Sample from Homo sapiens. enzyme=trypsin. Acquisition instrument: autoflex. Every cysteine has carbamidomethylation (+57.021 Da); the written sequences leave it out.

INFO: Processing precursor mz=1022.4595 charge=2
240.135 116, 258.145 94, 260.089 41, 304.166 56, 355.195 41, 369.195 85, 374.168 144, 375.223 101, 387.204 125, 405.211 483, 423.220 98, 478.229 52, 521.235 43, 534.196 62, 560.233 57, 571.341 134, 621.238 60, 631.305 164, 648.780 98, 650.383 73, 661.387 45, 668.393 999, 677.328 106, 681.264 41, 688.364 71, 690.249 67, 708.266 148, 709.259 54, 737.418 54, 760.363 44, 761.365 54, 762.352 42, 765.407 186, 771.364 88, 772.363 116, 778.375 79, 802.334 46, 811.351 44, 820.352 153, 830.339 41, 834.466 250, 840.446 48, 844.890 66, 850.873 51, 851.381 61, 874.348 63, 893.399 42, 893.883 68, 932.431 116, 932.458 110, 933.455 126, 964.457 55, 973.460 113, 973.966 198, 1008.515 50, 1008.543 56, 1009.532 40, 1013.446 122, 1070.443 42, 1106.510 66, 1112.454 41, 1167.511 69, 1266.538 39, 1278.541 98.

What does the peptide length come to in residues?
The peptide has 17 residues.

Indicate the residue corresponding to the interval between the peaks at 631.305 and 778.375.
Gap: 147.070 | Match: phenylalanine (F) | Residue mass: 147.068

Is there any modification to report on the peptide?
Yep: phosphorylation on S11.

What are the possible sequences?
- EKFPEFCSSPS[Phospho]PPVEVK | 0.99

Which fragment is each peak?
y6: 668.39
b3: 405.21
y8-H3PO4: 834.47
prec-H3PO4(2+) iso1: 973.97
b5: 631.31
y14(2+): 820.35
internal PEFCSS: 708.27
internal FPE: 374.17
y5: 571.34
y8 iso1: 933.46
b3-H2O: 387.20
prec-H2O(2+): 1013.45
b2-H2O: 240.14
prec-H3PO4(2+): 973.46
y8: 932.46
y3: 375.22
internal PPVE: 423.22
b11-H3PO4: 1278.54
b2: 258.15
y14-H3PO4(2+): 771.36
b6: 778.38
y6-H2O: 650.38
y15(2+): 893.88
y15-H3PO4(2+): 844.89
y10: 1106.51
internal PEFC: 534.20
b15-H3PO4(2+) iso1: 851.38
y10-H3PO4: 1008.54
y7-H3PO4: 737.42
b15-H3PO4(2+): 850.87
y14-H2O(2+): 811.35
b6-H2O: 760.36
internal FPEF: 521.24
b9: 1112.45
y11: 1266.54

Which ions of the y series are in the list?
y3, y5, y6, y8, y10, y11, y14 and y15.